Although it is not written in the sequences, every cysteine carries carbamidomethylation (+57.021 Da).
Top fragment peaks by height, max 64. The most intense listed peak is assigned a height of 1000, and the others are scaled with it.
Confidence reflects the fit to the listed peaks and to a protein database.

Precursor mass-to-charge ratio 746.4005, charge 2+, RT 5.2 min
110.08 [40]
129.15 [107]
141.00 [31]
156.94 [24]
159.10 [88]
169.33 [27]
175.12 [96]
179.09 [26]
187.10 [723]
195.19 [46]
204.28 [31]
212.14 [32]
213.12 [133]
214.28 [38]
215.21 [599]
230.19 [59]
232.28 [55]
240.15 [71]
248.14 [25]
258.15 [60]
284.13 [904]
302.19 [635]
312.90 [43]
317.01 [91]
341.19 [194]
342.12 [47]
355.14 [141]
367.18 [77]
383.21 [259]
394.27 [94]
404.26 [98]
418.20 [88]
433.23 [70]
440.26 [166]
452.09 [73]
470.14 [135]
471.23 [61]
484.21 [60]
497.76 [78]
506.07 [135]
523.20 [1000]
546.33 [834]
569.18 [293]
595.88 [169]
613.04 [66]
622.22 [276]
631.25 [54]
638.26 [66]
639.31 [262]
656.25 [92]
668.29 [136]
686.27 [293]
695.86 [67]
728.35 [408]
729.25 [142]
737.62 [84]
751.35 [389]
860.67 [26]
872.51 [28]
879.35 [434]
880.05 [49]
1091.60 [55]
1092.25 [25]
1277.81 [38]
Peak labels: 523.20 is y5 | 284.13 is b3-H2O | 546.33 is y10(2+) | 187.10 is a2 | 302.19 is b3 | 215.21 is b2 | 879.35 is y8 | 751.35 is y7 | 622.22 is y6 | 639.31 is y12(2+) | 383.21 is b4-H2O | 595.88 is y11(2+) | 440.26 is y8(2+) | 506.07 is y5-NH3 | 470.14 is a5 | 175.12 is y1 | 737.62 is p-H2O(2+) | 497.76 is y9(2+) | 695.86 is y13(2+) | 1091.60 is y10 | 232.28 is y2 | 110.08 is immonium H | 1277.81 is y12 | 156.94 is y1-H2O
Candidate: TLSVPDKEVPGHGR
Conf.: 99%
Chemical formula: C64H106N20O21
Calculated monoisotopic mass: 1490.7841 Da
Precursor mass error: +1.5 ppm
Cleavages seen: 11 of 13
Neutral mass: 1490.786 Da
Order not shown by the fragments: P10-H12

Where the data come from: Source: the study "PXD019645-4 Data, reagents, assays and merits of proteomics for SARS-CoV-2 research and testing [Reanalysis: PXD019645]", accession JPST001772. Proteins were digested with trypsin. Instrument used: Orbitrap Fusion Lumos. Fragment m/z values are accurate only to about 0.5.